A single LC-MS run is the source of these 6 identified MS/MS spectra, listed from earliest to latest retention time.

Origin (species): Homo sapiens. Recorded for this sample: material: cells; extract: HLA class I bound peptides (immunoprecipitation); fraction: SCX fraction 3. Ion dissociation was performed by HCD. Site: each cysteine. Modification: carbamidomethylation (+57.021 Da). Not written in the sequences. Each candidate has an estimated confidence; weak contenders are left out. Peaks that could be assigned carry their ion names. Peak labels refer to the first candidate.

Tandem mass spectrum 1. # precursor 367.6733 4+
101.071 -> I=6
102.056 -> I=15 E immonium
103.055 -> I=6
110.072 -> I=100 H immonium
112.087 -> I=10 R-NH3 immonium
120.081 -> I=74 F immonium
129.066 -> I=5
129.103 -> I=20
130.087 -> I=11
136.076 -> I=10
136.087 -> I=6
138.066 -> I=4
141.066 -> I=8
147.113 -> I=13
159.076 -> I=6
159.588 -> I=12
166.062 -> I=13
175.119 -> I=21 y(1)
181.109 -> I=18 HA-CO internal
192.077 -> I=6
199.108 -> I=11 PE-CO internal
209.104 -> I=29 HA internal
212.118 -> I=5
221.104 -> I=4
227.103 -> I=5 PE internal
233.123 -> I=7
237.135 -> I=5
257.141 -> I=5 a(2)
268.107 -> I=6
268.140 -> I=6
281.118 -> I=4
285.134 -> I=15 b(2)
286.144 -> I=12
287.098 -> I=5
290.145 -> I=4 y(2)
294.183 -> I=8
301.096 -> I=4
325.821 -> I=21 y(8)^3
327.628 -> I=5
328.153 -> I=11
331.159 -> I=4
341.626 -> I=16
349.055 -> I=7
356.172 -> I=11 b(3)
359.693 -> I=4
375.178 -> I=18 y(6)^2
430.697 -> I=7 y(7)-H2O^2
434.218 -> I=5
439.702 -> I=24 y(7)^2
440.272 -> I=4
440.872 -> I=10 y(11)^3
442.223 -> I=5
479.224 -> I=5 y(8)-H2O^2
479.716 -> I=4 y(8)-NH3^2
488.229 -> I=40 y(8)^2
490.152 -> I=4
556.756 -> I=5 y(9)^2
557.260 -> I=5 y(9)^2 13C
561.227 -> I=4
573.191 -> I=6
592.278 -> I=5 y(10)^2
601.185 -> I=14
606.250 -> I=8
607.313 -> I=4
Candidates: {"FHAHPESSERDR": "99%"}

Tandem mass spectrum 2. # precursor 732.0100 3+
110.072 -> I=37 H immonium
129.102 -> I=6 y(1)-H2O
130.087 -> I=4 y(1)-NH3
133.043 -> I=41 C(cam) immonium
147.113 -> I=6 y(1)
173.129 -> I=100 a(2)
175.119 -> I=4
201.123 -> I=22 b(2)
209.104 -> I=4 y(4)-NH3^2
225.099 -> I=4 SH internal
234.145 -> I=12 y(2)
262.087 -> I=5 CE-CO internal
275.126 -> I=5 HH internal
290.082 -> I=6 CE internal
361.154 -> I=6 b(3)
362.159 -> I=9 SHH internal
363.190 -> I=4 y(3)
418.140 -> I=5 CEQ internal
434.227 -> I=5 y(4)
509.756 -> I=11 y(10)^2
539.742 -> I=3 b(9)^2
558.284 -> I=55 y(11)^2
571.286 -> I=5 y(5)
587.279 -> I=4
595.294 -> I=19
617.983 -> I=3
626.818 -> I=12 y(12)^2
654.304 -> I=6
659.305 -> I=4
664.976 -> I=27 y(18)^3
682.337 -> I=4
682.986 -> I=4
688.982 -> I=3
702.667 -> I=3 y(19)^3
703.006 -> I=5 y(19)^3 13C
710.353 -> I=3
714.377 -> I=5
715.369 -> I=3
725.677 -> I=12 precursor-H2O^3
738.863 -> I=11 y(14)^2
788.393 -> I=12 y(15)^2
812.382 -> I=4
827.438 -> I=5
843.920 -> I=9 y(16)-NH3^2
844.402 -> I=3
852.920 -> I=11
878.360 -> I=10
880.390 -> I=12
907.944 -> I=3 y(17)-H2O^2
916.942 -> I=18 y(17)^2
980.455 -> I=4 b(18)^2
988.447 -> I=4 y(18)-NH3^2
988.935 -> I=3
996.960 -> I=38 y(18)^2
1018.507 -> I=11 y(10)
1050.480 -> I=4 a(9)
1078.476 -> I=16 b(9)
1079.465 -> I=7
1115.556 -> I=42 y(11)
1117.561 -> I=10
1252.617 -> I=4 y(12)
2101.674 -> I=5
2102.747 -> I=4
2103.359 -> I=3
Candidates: {"SLCEQVSHHPPAAAHHAESK with an M+1 precursor": "90%"}

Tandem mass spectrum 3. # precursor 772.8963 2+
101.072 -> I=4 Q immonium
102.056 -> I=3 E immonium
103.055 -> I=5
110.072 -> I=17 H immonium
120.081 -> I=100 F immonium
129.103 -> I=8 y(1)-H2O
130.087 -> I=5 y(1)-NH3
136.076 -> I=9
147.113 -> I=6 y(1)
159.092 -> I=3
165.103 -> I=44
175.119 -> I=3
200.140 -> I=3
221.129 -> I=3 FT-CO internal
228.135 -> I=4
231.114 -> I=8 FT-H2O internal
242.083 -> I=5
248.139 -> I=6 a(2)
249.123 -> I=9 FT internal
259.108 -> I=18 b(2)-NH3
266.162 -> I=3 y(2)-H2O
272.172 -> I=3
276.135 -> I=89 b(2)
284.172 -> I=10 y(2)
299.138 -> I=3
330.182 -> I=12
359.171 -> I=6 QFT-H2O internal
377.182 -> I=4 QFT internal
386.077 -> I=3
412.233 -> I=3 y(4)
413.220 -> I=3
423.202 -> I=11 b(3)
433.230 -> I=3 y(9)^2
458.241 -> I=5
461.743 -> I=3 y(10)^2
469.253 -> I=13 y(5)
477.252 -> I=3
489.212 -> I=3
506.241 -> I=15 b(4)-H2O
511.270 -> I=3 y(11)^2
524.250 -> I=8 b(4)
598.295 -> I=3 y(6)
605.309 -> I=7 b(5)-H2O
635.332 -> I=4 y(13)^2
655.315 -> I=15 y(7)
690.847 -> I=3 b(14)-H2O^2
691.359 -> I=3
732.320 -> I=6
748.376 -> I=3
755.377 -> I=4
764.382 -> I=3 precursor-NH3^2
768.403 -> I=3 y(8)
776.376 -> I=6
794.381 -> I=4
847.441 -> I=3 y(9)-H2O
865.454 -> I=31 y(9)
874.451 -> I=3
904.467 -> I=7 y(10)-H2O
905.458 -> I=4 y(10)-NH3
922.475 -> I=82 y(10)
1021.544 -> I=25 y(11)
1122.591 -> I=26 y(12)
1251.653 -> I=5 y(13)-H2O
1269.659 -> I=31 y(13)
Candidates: {"FQFTVGPLGEGGAHK": "99%"}

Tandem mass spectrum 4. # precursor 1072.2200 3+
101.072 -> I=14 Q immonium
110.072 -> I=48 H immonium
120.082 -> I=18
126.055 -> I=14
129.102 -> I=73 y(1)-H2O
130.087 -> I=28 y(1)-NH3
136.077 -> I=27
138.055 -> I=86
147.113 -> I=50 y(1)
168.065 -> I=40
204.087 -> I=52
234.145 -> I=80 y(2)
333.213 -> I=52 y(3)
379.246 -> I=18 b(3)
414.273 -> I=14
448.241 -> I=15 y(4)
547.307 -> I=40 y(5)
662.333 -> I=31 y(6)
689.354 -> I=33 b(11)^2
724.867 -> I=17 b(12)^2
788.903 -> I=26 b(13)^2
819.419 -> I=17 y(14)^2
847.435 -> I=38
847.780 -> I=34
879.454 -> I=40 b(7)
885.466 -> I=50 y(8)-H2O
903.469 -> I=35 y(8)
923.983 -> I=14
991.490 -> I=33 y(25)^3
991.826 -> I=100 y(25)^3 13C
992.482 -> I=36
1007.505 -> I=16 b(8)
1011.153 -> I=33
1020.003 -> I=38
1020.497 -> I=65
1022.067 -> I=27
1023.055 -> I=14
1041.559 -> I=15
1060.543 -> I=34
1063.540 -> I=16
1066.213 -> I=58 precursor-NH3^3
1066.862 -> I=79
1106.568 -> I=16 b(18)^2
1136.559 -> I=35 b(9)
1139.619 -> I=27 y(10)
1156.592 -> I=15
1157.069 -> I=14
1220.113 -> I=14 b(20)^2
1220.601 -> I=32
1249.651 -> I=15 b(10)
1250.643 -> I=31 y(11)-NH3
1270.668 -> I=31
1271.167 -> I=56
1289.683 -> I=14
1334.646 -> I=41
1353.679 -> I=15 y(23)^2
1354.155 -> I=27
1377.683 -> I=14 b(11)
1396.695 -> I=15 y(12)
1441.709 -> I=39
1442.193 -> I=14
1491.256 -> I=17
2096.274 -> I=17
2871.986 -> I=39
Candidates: {"KLHEEEIQELQAQIQEQHVQIDVDVSK with an M+1 precursor": "90%"}

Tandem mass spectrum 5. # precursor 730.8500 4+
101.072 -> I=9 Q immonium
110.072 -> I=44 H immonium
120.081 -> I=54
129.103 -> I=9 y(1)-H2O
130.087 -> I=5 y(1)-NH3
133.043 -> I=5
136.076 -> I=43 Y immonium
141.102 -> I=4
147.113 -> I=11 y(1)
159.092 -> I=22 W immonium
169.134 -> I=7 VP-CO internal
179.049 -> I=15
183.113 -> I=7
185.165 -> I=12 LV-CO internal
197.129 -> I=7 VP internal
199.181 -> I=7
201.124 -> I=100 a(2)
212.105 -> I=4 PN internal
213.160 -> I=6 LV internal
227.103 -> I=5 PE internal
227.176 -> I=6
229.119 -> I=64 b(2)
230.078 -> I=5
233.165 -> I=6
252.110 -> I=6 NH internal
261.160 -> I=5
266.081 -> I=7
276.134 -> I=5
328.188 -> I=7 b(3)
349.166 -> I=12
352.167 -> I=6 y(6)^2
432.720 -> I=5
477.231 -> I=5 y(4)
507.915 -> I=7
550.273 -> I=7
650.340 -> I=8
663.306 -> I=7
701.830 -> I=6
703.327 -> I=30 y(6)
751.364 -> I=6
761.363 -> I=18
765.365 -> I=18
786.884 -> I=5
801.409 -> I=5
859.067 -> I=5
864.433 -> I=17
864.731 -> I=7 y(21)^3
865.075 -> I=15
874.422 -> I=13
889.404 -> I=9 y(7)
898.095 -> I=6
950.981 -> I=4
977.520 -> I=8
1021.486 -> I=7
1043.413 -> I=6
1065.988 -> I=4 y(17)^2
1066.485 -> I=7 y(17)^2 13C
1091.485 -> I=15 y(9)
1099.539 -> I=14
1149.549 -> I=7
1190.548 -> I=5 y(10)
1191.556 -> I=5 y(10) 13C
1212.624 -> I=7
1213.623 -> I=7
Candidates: {"DLVPNHLSYYLYNHVAMWPEQSDK with an M+1 precursor": "85%"}

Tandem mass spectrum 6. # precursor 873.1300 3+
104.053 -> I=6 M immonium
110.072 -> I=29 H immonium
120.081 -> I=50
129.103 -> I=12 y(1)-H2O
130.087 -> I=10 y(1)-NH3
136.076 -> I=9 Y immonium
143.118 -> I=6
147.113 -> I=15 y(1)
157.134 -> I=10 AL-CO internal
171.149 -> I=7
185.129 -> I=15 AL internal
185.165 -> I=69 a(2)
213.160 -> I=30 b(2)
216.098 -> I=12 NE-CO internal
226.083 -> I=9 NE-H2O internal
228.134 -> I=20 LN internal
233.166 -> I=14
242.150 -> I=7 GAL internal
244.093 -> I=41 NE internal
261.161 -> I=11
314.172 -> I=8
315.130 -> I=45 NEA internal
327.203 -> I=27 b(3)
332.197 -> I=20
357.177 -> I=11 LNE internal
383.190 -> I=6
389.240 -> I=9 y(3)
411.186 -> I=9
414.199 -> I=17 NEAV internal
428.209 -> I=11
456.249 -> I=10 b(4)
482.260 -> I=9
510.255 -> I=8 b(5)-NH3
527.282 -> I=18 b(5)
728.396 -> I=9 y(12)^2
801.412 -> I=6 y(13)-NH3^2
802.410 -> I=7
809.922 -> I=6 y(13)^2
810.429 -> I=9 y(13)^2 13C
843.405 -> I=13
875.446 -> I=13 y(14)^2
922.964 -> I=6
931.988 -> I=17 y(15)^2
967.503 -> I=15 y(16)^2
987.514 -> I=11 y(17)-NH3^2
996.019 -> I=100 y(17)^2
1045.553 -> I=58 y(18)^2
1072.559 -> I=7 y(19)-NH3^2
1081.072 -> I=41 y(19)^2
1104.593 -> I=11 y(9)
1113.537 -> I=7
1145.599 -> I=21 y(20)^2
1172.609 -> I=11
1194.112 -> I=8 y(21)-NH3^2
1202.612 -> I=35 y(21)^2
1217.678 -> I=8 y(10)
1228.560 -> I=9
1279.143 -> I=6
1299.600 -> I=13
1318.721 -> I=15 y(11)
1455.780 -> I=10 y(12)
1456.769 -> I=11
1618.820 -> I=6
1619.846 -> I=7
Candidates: {"VLNEAVGALMYHTITLTREDLEK with an M+1 precursor": "90%"}